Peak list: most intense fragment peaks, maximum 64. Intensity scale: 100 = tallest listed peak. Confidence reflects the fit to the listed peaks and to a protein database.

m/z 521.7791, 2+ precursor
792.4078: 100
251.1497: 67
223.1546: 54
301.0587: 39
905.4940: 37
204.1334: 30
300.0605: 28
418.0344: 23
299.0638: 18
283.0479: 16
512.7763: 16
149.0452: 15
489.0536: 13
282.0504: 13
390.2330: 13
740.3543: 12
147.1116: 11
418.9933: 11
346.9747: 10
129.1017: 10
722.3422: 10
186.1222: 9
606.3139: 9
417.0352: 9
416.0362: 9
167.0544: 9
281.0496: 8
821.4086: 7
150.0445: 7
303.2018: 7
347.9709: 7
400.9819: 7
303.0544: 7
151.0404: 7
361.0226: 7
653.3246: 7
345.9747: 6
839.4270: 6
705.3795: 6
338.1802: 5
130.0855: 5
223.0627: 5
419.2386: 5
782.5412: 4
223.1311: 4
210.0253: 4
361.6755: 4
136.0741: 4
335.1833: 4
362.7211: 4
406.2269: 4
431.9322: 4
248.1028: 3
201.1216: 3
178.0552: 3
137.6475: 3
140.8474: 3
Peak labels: 147.1116: y1 +K, 204.1334: y2 +G, 303.2018: y3 +V, 390.2330: y4 +S, 606.3139: y6 +SE, 705.3795: y7 +V, 792.4078: y8 +S, 905.4940: y9 +L, 251.1497: b2 +HL, 338.1802: b3 +S, 653.3246: b6 +VSE, 740.3543: b7 +S, 839.4270: b8 +V, 129.1017: y1-H2O, 130.0855: y1-NH3, 186.1222: y2-H2O, 419.2386: b4-H2O, 722.3422: b7-H2O, 361.6755: b7-H2O^2, 821.4086: b8-H2O, 223.1546: a2, 512.7763: prec-H2O^2, 201.1216: LS internal
Peptide matches:
1) HLSVSESVGK (0.99)
Elemental formula: C44H75N13O16; Precursor mass error: -1.8 ppm; Matched intensity: 58%; Cleavages seen: 8 of 9; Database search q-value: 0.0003; Observed mass: 1041.544 Da; Residues whose order the peaks leave open: S5-E6

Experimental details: The protein sample was treated with trypsin for digestion. Mass spectrometer LTQ Orbitrap Elite, fragmentation HCD.